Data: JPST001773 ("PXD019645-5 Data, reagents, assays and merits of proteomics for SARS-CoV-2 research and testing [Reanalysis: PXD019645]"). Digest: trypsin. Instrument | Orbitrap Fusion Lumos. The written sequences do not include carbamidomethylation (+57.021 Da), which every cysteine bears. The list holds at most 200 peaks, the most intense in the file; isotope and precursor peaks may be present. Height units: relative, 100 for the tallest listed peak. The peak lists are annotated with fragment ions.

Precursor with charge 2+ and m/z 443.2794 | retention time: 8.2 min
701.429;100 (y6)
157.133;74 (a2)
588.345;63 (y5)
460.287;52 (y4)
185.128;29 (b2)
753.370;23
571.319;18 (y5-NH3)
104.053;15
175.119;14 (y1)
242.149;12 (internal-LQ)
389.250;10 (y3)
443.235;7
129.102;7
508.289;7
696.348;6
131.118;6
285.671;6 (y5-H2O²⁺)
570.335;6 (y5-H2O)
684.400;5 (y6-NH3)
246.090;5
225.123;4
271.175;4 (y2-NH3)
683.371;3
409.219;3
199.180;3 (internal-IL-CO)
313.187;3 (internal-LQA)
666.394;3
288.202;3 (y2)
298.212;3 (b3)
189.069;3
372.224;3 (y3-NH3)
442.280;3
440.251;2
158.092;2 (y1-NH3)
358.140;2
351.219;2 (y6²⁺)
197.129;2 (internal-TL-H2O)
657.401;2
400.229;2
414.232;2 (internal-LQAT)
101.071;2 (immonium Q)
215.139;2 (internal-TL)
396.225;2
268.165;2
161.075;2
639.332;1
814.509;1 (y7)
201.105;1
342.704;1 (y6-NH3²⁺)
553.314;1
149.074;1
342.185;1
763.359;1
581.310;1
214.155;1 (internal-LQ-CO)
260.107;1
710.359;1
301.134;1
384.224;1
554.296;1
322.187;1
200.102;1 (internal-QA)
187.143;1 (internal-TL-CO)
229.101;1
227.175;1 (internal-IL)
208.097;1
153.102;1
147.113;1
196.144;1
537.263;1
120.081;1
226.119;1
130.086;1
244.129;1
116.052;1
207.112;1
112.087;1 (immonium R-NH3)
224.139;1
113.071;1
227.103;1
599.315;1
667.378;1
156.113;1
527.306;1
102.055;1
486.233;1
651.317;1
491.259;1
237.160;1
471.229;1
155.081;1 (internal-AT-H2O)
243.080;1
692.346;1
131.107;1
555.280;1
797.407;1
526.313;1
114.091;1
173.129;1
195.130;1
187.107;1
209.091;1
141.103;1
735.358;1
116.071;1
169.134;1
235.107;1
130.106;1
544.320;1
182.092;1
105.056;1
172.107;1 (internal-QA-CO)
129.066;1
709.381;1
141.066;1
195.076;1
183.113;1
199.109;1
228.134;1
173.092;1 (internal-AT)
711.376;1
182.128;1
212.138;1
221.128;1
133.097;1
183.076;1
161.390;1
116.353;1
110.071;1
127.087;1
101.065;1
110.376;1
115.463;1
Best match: AILQATLR
Probability: 0.99
Elemental formula: C39H72N12O11
Theoretical neutral mass: 884.5444 Da
Mass error: -0.1 ppm
Share of listed intensity explained: 73%
Measured neutral mass: 884.544 Da